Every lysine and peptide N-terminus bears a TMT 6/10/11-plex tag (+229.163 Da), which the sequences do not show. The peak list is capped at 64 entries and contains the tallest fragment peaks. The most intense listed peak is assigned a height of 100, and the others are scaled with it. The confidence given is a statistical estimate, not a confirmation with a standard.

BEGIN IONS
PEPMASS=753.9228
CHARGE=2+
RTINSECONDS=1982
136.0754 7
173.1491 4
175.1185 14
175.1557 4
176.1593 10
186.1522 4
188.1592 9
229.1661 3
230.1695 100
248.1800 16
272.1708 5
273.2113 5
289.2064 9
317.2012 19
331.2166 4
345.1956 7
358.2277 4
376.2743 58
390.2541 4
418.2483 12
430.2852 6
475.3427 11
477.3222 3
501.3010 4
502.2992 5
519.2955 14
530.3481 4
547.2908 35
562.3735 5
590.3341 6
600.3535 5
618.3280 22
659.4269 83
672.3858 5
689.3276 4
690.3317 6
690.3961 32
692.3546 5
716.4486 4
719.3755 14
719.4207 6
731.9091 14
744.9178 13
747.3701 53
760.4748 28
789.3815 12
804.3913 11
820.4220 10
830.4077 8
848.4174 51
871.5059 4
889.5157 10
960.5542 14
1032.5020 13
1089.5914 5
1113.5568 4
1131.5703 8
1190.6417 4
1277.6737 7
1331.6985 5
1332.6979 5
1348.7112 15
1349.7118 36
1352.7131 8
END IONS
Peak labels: 376.2743: y1 +K, 475.3427: y2 +V, 562.3735: y3 +S, 659.4269: y4 +P, 760.4748: y5 +T, 889.5157: y6 +E, 960.5542: y7 +A, 1089.5914: y8 +E, 1190.6417: y9 +T, 317.2012: b1 +S, 418.2483: b2 +T, 547.2908: b3 +E, 618.3280: b4 +A, 747.3701: b5 +E, 848.4174: b6 +T, 1032.5020: b8 +PS, 1131.5703: b9 +V, 871.5059: y6-18, 830.4077: b6-18, 1113.5568: b9-18, 289.2064: a1, 390.2541: a2, 519.2955: a3, 590.3341: a4, 719.3755: a5, 820.4220: a6, 744.9178: precursor-18^2+, 230.1695: tag ion
Putative peptide: STEAETPSVK
ID confidence: 0.99
Modified residues: only the fixed ones; Calculated monoisotopic mass: 1505.8343 Da; Intensity explained: 68%; Species: Drosophila melanogaster

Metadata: This sample is of Drosophila melanogaster origin. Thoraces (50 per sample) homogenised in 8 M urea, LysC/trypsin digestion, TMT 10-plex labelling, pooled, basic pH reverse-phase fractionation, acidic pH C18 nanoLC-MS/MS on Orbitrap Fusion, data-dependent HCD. The sample: run type: fraction series; strain: w1118; material: thorax (skeletal muscle), male; mixed conditions: age 1 week and 8 weeks; fraction: 4. The protein sample was treated with trypsin for digestion. These are HCD spectra acquired on Orbitrap Fusion.